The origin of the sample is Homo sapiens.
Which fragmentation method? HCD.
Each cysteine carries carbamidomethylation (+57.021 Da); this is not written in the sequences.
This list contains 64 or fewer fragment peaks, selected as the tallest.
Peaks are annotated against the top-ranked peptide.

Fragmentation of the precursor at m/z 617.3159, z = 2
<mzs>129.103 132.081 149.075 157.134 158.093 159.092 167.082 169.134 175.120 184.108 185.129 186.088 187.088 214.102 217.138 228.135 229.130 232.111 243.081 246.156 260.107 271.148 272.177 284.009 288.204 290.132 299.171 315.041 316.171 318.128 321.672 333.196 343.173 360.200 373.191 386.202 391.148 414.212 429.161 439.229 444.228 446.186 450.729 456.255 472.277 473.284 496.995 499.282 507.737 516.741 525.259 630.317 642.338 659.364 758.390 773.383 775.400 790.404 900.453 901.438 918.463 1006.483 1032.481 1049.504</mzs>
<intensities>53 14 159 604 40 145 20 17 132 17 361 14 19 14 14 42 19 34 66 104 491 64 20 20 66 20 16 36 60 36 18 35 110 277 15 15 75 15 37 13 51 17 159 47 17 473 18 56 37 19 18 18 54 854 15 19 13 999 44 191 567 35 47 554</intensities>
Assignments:
| m/z | ion |
|---|---|
| 175.120 | y1 +R |
| 246.156 | y2 +A |
| 360.200 | y3 +N |
| 473.284 | y4 +L |
| 659.364 | y5 +W |
| 790.404 | y6 +M |
| 918.463 | y7 +Q |
| 1049.504 | y8 +M |
| 525.259 | y8 2+ |
| 185.129 | b2 +AI |
| 316.171 | b3 +M |
| 444.228 | b4 +Q |
| 158.093 | y1-NH3 |
| 229.130 | y2-NH3 |
| 343.173 | y3-NH3 |
| 456.255 | y4-NH3 |
| 642.338 | y5-NH3 |
| 321.672 | y5-NH3 2+ |
| 773.383 | y6-NH3 |
| 901.438 | y7-NH3 |
| 1032.481 | y8-NH3 |
| 516.741 | y8-NH3 2+ |
| 157.134 | a2 |
| 186.088 | internal-NA |
| 228.135 | internal-LN |
| 232.111 | internal-MQ-CO |
| 260.107 | internal-MQ |
| 290.132 | internal-MW-CO |
| 299.171 | internal-LNA |
| 318.128 | internal-MW |
| 373.191 | internal-IMQ |
| 391.148 | internal-MQM |
| 414.212 | internal-WLN |
| 446.186 | internal-QMW |
| 159.092 | Imm-W |
Assignment: AIMQMWLNAR - very high
PTMs: none
Formula: C54H88N16O13S2
Calculated mass: 1232.6158 Da
Backbone bonds with an ion: 8 of 9
Source protein: Plasmalemma vesicle-associated protein (PLVAP, Q9BX97)
Protein positions: 97-106
Stretches of unproven order: A1-I2